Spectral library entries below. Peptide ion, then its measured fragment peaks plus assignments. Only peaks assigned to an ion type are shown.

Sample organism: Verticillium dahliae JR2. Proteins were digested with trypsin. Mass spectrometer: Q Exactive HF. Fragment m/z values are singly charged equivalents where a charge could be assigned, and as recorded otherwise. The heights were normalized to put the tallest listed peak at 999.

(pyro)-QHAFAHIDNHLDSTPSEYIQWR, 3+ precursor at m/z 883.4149
221.103	82	a2
249.099	224	b2
320.136	216	b3
439.211	114	y6-NH3++
467.205	162	b4
489.252	26	y3
538.240	141	b5
675.307	115	b6
765.400	90	y5
894.447	60	y6
903.409	113	b8
981.481	120	y7
1017.448	239	b9
1078.533	999	y8
1091.510	30	y18++
1126.517	251	a10
1154.512	318	b10
1179.574	114	y9
1266.612	188	y10
1267.589	145	b11
1381.641	407	y11
1451.646	80	b13-H2O
1494.708	167	y12
2110.998	53	y17
Match confidence: 0.99

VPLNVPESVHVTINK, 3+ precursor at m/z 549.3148
129.103	417	y1-H2O
130.087	98	y1-NH3
147.113	128	y1
169.134	164	a2
183.149	422	int(PL-CO)
186.124	262	int(NV-CO)
197.129	177	b2
199.108	77	int(PE-CO)
211.145	242	int(PL)
214.120	85	int(NV)
227.103	88	int(PE)
228.134	361	int(LN)
244.130	85	y2-NH3
261.155	211	y2
325.188	387	int(PLN)
327.203	55	int(LNV)
396.262	118	a4
424.255	260	b4
475.287	164	y4
574.356	118	y5
611.843	68	y11++
649.332	168	int(PESVHV)
711.416	210	y6
897.514	107	y8
1123.611	999	y10
Match confidence: 0.99

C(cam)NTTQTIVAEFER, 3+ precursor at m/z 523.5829
120.081	368	imm F
143.118	176	int(VA-CO)
158.093	44	y1-NH3
171.113	103	int(VA)
175.119	358	y1
275.080	115	b2
277.120	50	int(EF)
376.129	103	b3
451.228	242	y3
459.165	142	b4-H2O
477.178	73	b4
580.272	307	y4
605.240	70	b5
651.312	812	y5
688.274	174	b6-H2O
689.261	89	b6-NH3
706.284	88	b6
750.378	999	y6
863.460	82	y7
Match confidence: 0.99